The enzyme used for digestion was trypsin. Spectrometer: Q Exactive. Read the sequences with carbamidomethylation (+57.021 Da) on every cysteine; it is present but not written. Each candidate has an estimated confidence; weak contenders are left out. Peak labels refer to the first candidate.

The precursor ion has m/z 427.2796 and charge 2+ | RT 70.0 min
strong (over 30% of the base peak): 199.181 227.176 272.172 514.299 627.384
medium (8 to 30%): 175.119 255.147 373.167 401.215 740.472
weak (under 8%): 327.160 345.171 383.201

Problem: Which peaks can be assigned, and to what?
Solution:
m/z 175.119: y1 +R
m/z 272.172: y2 +P
m/z 401.215: y3 +E
m/z 514.299: y4 +I
m/z 627.384: y5 +I
m/z 740.472: y6 +L
m/z 227.176: b2 +LL
m/z 255.147: y2-NH3
m/z 383.201: y3-H2O
m/z 199.181: a2

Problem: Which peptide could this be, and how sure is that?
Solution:
- LLIIEPR, firm, 99%

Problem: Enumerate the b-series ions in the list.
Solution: b2.

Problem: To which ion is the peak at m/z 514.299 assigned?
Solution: Ion y4 is the peak at m/z 514.299: the last 4 residues (IEPR), charge 1+.